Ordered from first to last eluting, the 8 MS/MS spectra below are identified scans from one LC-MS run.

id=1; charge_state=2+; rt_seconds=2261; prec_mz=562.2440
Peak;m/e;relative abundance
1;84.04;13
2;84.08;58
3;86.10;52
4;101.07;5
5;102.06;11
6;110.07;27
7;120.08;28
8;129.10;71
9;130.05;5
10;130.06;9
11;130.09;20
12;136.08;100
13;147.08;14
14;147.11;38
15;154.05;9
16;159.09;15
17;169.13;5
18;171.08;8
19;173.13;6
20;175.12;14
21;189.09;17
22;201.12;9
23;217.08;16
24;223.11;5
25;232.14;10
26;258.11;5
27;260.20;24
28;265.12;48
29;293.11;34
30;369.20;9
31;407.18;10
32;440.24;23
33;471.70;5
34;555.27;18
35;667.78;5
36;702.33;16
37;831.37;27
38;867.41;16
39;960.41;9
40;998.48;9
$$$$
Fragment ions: [(84.04, "E-H2O immonium"), (102.06, "E immonium"), (110.07, "H immonium"), (120.08, "F immonium"), (136.08, "Y immonium"), (175.12, "y1"), (232.14, "y2"), (265.12, "a2"), (293.11, "b2"), (369.20, "y3"), (407.18, "y7-H2O²⁺"), (440.24, "y4"), (471.70, "y8-H2O²⁺"), (702.33, "y6"), (831.37, "y7"), (960.41, "y8")]
Plausible peptides:
1) YEEFDAHGR (confidence 99%)
Modifications: none
Observed mass: 1122.473 Da

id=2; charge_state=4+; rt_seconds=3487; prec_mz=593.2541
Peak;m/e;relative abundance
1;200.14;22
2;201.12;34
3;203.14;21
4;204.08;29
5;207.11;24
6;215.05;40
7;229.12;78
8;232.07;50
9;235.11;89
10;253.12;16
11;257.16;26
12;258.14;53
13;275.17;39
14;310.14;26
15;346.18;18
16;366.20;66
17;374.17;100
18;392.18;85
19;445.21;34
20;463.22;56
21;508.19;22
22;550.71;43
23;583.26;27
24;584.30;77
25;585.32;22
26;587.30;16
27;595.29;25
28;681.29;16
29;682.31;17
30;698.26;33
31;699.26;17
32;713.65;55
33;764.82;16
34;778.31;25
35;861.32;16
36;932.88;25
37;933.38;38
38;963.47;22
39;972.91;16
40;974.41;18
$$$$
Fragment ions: [(204.08, "a2"), (232.07, "b2"), (257.16, "y2-H2O"), (258.14, "y2-NH3"), (275.17, "y2"), (310.14, "int(PPD)"), (392.18, "int(DYI)"), (583.26, "y9²⁺"), (584.30, "y5"), (681.29, "y17³⁺"), (713.65, "y18³⁺"), (933.38, "b16-H2O²⁺"), (972.91, "y16²⁺")]
Plausible peptides:
1) AC(cam)PPSEGDDYIFHC(cam)HPPDQK (confidence 90%)
Modifications: carbamidomethylation on C2 and carbamidomethylation on C14
Observed mass: 2368.987 Da

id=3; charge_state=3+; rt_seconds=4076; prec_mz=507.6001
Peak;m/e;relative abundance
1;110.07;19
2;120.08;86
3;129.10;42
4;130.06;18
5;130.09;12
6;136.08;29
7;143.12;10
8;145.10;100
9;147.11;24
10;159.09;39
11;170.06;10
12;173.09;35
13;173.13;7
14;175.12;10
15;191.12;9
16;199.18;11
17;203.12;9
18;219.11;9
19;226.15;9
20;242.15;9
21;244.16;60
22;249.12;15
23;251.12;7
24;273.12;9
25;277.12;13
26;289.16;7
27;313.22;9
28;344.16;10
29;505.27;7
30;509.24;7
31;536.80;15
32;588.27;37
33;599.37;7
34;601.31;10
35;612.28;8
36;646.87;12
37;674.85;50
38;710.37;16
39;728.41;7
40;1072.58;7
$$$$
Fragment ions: [(120.08, "F immonium"), (129.10, "y1-H2O"), (130.09, "y1-NH3"), (145.10, "a2"), (147.11, "y1"), (173.09, "b2"), (191.12, "int(AF-CO)"), (219.11, "int(AF)"), (226.15, "y2-H2O"), (244.16, "y2"), (249.12, "int(FE-CO)"), (277.12, "int(FE)"), (536.80, "y9²⁺"), (599.37, "y5"), (601.31, "y10²⁺"), (674.85, "y11²⁺"), (710.37, "y12²⁺"), (728.41, "y6"), (1072.58, "y9")]
Plausible peptides:
1) TAFESEKEIELPK (confidence 99%)
Modifications: none
Observed mass: 1519.778 Da

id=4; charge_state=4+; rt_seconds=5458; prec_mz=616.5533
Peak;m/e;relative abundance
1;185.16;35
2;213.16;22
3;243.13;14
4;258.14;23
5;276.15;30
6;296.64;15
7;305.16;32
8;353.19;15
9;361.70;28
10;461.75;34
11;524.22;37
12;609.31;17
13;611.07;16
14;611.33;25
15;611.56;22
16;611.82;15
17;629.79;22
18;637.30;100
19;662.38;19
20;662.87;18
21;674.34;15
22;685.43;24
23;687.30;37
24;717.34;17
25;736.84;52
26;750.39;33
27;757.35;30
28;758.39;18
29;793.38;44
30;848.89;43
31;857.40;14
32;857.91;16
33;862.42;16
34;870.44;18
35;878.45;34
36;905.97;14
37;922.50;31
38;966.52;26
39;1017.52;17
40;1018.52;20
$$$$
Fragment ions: [(185.16, "int(IV-CO)"), (213.16, "int(IV)"), (258.14, "y2-H2O"), (276.15, "y2"), (524.22, "b5"), (609.31, "a6"), (629.79, "y10²⁺"), (637.30, "b6"), (687.30, "y11²⁺"), (736.84, "y12²⁺"), (750.39, "b7"), (793.38, "y13²⁺"), (848.89, "y14-NH3²⁺"), (857.40, "y14²⁺"), (857.91, "y14²⁺ iso1"), (862.42, "y7"), (878.45, "b8"), (1018.52, "y17-H2O²⁺")]
Plausible peptides:
1) SANHNILQIVDVC(cam)HDVEKDEK (confidence 90%)
Modifications: carbamidomethylation on C13
Observed mass: 2462.184 Da

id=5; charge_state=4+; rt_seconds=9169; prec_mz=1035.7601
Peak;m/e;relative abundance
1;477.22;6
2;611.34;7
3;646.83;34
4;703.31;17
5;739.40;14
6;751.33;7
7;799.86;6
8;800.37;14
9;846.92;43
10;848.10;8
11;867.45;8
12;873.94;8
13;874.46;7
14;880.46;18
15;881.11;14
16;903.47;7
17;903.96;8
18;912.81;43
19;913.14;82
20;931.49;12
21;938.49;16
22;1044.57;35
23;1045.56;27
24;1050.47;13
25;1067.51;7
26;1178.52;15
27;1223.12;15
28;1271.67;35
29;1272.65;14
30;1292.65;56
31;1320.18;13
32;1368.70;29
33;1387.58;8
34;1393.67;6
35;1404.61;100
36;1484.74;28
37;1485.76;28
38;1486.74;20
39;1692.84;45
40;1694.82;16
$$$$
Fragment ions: [(477.22, "int(PNHQ)"), (611.34, "y4"), (646.83, "y10²⁺"), (703.31, "int(PNHQPE)"), (739.40, "y5"), (751.33, "b15²⁺"), (799.86, "b16²⁺"), (846.92, "y14²⁺"), (848.10, "y22³⁺"), (867.45, "y6"), (880.46, "y23³⁺"), (903.47, "y15²⁺"), (912.81, "y24³⁺"), (913.14, "y24³⁺ iso1"), (938.49, "y7"), (1050.47, "b11"), (1178.52, "b12"), (1223.12, "y21²⁺"), (1271.67, "y22²⁺"), (1292.65, "y10"), (1320.18, "y23²⁺"), (1368.70, "y24²⁺"), (1387.58, "b14-NH3"), (1393.67, "y11"), (1404.61, "b14"), (1692.84, "y14")]
Plausible peptides:
1) SLGEGNGSPNHQPEPPPPVTDNLLPTTTPQEAQQWLHR (confidence 90%)
Modifications: none
Observed mass: 4139.011 Da

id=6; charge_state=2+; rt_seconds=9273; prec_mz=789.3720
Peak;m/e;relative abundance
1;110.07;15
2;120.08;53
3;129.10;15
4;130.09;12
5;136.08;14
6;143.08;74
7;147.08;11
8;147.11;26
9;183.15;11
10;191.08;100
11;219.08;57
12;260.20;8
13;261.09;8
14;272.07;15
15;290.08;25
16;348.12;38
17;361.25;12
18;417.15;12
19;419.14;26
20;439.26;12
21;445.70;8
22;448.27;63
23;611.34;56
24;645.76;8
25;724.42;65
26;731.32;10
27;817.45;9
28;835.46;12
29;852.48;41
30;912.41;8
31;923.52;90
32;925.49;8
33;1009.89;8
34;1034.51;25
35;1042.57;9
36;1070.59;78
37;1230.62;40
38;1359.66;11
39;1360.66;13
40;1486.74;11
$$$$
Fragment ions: [(120.08, "F immonium"), (129.10, "y1-H2O"), (130.09, "y1-NH3"), (136.08, "Y immonium"), (147.11, "y1"), (191.08, "a2"), (219.08, "b2"), (260.20, "y2"), (261.09, "int(ME)"), (272.07, "int(EC(cam)-H2O)"), (290.08, "int(EC(cam))"), (348.12, "b3"), (361.25, "y3"), (448.27, "y4"), (611.34, "y5"), (724.42, "y6"), (835.46, "y7-NH3"), (852.48, "y7"), (923.52, "y8"), (1070.59, "y9"), (1230.62, "y10"), (1359.66, "y11"), (1360.66, "y11 iso1")]
Plausible peptides:
1) SMEC(cam)FAQLYSTLK (confidence 99%)
Modifications: carbamidomethylation on C4
Observed mass: 1576.729 Da

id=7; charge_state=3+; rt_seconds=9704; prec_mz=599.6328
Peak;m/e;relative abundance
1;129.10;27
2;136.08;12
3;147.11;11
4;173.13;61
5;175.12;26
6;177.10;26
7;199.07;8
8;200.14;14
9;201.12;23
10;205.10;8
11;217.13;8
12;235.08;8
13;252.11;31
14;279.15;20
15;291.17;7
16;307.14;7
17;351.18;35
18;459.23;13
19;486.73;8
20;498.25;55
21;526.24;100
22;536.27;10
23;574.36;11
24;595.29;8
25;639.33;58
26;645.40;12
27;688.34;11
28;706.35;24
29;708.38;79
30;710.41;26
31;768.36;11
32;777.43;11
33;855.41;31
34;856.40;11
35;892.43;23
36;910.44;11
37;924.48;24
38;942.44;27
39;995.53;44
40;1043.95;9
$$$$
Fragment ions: [(136.08, "Y immonium"), (175.12, "y1"), (235.08, "b2-NH3"), (252.11, "b2"), (351.18, "b3"), (498.25, "b4"), (526.24, "y4"), (595.29, "b5"), (639.33, "y5"), (708.38, "b6"), (768.36, "y6"), (855.41, "y7"), (924.48, "b8-H2O"), (942.44, "y8")]
Plausible peptides:
1) NHVFPLFSSELGYMR (confidence 99%)
Modifications: none
Observed mass: 1795.877 Da

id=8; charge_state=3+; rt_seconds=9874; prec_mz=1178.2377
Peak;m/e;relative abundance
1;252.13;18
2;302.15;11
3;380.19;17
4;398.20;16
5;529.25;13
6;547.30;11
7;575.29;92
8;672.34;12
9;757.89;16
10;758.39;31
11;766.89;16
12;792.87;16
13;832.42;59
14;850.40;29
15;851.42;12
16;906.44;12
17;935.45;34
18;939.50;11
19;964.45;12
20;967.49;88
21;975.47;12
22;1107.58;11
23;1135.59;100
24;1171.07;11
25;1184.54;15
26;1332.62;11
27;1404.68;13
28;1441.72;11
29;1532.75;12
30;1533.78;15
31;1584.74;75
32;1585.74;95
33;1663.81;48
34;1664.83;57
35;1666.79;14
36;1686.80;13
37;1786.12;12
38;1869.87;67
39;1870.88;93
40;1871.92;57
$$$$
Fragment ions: [(252.13, "y4²⁺"), (302.15, "int(PGF)"), (398.20, "int(PATQ)"), (547.30, "a5"), (575.29, "b5"), (672.34, "b6"), (757.89, "b15-H2O²⁺"), (758.39, "b15-NH3²⁺"), (766.89, "b15²⁺"), (792.87, "y14²⁺"), (832.42, "b16²⁺"), (850.40, "y7"), (935.45, "y17²⁺"), (939.50, "a9"), (964.45, "y8"), (967.49, "b9"), (1107.58, "a11"), (1135.59, "b11"), (1184.54, "y10"), (1532.75, "b15"), (1584.74, "y14"), (1585.74, "y14 iso1"), (1663.81, "b16"), (1869.87, "y17"), (1870.88, "y17 iso1")]
Plausible peptides:
1) RPSYAPPPTPAPATQMPSTPGFVGYNPYSHLAY (confidence 90%)
Modifications: none
Observed mass: 3531.691 Da

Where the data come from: Biological source: Homo sapiens. Recorded for this sample: strain: K562; treatment: none (nuclear proteome); extract: nuclear extract, FASP digest; method: label-free, SAX fractionation; fraction: SAX pH 5. The experiment used HCD for fragmentation.